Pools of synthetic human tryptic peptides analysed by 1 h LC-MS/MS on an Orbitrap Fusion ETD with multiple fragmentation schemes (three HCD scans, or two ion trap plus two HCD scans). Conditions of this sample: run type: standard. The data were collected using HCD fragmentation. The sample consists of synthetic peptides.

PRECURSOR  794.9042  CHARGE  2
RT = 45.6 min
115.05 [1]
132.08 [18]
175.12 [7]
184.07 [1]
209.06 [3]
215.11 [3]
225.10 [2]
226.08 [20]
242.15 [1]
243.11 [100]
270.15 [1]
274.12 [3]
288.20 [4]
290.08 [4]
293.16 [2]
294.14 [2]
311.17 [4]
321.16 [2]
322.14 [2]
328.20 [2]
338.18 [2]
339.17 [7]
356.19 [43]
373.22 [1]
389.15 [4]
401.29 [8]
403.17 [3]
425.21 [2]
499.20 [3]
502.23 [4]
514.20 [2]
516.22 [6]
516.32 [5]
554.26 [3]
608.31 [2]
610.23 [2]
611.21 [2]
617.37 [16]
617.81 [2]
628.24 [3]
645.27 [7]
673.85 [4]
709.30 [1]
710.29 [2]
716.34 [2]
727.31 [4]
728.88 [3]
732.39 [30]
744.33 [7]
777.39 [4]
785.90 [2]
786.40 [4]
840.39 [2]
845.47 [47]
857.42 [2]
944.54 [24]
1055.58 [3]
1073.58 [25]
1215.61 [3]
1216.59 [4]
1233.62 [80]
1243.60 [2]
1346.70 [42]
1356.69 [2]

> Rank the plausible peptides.
NQIC(cam)EVLDTDLIR
Probability correct: 99%

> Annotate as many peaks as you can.
175.12 y1, 215.11 a2, 225.10 b2-H2O, 226.08 b2-NH3, 242.15 QI internal, 243.11 b2, 274.12 IC(cam) internal, 288.20 y2, 290.08 C(cam)E internal, 328.20 a3, 338.18 b3-H2O, 339.17 b3-NH3, 356.19 b3, 389.15 C(cam)EV internal, 401.29 y3, 403.17 IC(cam)E internal, 499.20 b4-NH3, 502.23 IC(cam)EV internal, 516.22 b4, 516.32 y4, 608.31 y10-H2O²⁺, 628.24 b5-NH3, 645.27 b5, 673.85 y11²⁺, 716.34 a6, 727.31 b6-NH3, 728.88 y12-H2O²⁺, 732.39 y6, 744.33 b6, 785.90 p-H2O²⁺, 786.40 p-NH3²⁺, 840.39 b7-NH3, 845.47 y7, 857.42 b7, 944.54 y8, 1055.58 y9-H2O, 1073.58 y9, 1215.61 y10-H2O, 1216.59 y10-NH3, 1233.62 y10, 1346.70 y11